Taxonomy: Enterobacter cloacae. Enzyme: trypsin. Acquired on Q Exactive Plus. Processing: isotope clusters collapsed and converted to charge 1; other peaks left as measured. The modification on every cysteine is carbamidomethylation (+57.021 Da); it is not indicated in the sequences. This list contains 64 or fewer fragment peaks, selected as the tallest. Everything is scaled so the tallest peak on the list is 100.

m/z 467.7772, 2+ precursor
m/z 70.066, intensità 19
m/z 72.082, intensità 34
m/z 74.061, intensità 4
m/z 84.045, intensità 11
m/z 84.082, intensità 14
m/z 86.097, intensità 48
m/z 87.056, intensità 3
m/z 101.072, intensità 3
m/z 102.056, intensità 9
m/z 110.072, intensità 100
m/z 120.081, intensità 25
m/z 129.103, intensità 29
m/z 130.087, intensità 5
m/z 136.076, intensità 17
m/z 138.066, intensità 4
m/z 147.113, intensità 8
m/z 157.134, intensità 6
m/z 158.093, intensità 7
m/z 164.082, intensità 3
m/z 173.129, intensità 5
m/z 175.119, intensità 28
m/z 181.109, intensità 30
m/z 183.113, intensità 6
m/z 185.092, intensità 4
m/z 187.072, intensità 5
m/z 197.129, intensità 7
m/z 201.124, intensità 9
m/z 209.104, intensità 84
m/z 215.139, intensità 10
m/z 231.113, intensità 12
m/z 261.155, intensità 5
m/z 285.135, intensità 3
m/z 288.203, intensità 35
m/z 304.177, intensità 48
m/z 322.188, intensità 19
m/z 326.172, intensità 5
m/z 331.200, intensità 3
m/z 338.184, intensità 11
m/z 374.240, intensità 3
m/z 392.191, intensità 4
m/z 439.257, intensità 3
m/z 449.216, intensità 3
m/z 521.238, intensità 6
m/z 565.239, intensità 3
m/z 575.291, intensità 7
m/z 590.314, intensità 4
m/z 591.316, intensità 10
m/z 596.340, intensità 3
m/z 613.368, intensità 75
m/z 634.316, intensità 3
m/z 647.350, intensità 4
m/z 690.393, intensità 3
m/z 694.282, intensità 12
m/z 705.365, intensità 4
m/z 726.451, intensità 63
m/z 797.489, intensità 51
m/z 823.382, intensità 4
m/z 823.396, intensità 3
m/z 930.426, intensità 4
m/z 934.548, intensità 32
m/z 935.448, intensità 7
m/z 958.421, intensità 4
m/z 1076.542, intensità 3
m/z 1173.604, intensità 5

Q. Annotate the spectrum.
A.
mz,ion
175.119,y_1
288.203,y_2
613.368,y_5
726.451,y_6
797.489,y_7
209.104,b_2
322.188,b_3
647.350,b_6
158.093,y_1-NH3
596.340,y_5-NH3
304.177,b_3-H2O
181.109,a_2
934.548,p
197.129,int PV
326.172,int PVE
439.257,int LPVE
70.066,P immonium
72.082,V immonium
84.045,E-H2O immonium
86.097,L/I immonium
102.056,E immonium
110.072,H immonium

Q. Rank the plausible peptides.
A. HALPVEIR
How sure: 99%

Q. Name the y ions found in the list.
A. y1, y2, y5, y6 and y7.

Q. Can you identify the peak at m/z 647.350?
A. Ion b_6 is the peak at m/z 647.350: the first 6 residues (HALPVE), charge 1+.

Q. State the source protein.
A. Glutamine--tRNA ligase (glnS, A0ABD0BRV9), residues 465 to 472; it is shared, with other genes numbering 1.

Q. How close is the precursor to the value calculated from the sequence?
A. The calculated m/z comes out at 467.7771, for an error of +0.3 ppm.